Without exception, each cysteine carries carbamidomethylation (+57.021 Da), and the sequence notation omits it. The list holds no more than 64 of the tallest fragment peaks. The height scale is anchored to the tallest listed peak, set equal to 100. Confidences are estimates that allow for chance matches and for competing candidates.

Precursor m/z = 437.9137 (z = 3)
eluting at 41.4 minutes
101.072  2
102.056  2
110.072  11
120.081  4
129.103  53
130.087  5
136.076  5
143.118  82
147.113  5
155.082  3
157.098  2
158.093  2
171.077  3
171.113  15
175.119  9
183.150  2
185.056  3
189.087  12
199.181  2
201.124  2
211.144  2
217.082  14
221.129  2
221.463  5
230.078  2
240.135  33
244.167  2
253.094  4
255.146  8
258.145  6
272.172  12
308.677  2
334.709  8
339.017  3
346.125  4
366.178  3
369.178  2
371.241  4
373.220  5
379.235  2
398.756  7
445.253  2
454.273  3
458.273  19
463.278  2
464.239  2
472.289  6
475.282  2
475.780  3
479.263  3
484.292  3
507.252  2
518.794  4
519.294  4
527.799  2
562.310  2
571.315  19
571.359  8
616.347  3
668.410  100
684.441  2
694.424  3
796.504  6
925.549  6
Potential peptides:
1. GLSEEKPLSVPR [very high, 99%]
Intensity explained: 72%
Organism: Homo sapiens
Observed mass: 1310.719 Da
Marked peaks:
668.410 → y6
143.118 → a2
240.135 → b3-H2O
458.273 → y4
571.315 → y10²⁺
171.113 → b2
217.082 → SE internal
189.087 → SE-CO internal
272.172 → y2
175.119 → y1
571.359 → y5
255.146 → y2-NH3
334.709 → y6²⁺
398.756 → y7²⁺
796.504 → y7
258.145 → b3
925.549 → y8
346.125 → SEE internal
371.241 → y3
519.294 → y9-H2O²⁺ M+1
518.794 → y9-H2O²⁺
454.273 → y8-H2O²⁺
102.056 → immonium E
183.150 → PL-CO internal
201.124 → LS internal
527.799 → y9²⁺
463.278 → y8²⁺
221.129 → y4-NH3²⁺
369.178 → b4-H2O
562.310 → y10-H2O²⁺
211.144 → PL internal
158.093 → y1-NH3

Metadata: The sample is from Homo sapiens. Conditions of this sample: material: bladder tissue; method: LC-MS/MS, Q Exactive HF. Acquired with HCD fragmentation.